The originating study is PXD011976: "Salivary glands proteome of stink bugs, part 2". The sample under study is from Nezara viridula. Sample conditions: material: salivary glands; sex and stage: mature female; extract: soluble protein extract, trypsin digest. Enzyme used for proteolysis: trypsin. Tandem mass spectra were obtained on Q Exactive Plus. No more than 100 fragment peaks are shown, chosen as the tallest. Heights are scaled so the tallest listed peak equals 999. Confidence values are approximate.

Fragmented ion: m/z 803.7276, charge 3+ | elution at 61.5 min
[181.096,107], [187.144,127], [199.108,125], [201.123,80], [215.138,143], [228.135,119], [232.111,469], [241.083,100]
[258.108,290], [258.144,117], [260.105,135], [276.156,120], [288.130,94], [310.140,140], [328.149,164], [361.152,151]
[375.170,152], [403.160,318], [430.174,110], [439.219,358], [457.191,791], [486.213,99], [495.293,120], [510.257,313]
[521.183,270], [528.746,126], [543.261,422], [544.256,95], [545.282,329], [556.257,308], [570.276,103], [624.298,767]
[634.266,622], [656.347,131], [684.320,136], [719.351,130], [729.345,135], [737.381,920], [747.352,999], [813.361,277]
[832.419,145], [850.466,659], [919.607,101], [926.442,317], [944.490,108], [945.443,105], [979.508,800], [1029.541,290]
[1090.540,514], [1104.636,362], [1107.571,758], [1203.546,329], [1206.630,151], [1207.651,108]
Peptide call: C[Carbamidomethyl]VTC[Carbamidomethyl]ILPTEEVQELINAYEK (prob. 0.99)
Modifications: carbamidomethylation on C1 and carbamidomethylation on C4; Formula: C104H169N25O36S2; Calculated monoisotopic mass: 2408.1603 Da; Precursor mass error: +0.3 ppm; Intensity explained: 75%; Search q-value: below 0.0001; From protein: Proteasome subunit alpha type (NEZAVI_LOCUS6118, A0A9P0H5R1); Taxon: Nezara viridula; Residues the ladder does not order: C1-V2, P7-T8, E19-K20
Explained peaks: 181.096 int(PT-H2O), 199.108 int(PT), 201.123 int(VT), 228.135 int(VQ), 232.111 a2, 258.108 int(QE), 258.144 y2-H2O, 260.105 b2, 276.156 y2, 310.140 int(PTE-H2O), 328.149 int(PTE), 361.152 b3, 375.170 int(TC[Carbamidomethyl]I), 439.219 y3, 457.191 int(PTEE), 510.257 y4, 521.183 b4, 545.282 y9-H2O²⁺, 556.257 int(PTEEV), 624.298 y5, 634.266 b5, 684.320 int(PTEEVQ), 729.345 b6-H2O, 737.381 y6, 747.352 b6, 850.466 y7, 945.443 b8, 979.508 y8, 1090.540 y9-NH3, 1107.571 y9, 1203.546 b10, 1206.630 y10